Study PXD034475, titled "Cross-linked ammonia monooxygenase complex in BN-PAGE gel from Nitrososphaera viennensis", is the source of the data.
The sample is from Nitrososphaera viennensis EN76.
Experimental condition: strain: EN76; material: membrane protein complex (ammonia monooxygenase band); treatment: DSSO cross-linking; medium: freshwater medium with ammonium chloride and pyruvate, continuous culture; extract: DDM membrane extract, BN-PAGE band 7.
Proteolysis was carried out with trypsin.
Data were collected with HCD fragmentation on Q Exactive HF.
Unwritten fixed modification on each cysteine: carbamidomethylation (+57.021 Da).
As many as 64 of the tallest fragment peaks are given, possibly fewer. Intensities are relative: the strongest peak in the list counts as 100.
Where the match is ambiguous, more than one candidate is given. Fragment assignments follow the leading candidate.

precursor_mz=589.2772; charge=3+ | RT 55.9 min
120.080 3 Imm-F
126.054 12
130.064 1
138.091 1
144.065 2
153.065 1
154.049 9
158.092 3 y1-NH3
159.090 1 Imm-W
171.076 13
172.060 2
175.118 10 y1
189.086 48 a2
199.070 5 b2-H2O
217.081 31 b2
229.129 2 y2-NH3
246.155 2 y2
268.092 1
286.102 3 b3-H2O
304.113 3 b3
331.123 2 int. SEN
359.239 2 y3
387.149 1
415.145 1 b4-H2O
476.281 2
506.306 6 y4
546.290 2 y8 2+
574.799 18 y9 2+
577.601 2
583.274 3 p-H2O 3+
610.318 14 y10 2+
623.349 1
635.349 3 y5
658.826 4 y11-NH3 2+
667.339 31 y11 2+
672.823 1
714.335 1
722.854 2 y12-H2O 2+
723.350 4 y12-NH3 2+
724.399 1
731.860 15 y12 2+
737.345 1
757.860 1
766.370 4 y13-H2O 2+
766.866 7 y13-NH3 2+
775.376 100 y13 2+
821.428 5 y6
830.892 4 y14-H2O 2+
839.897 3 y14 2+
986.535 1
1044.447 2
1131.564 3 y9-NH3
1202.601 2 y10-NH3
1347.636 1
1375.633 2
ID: SESENAGNRWEFLAR - 0.99
Mods: none
Monoisotopic mass: 1764.8180 Da
Precursor mass error: -4.6 ppm
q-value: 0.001
Taxon: Nitrososphaera viennensis
Peptide ends: one end was not made by the enzyme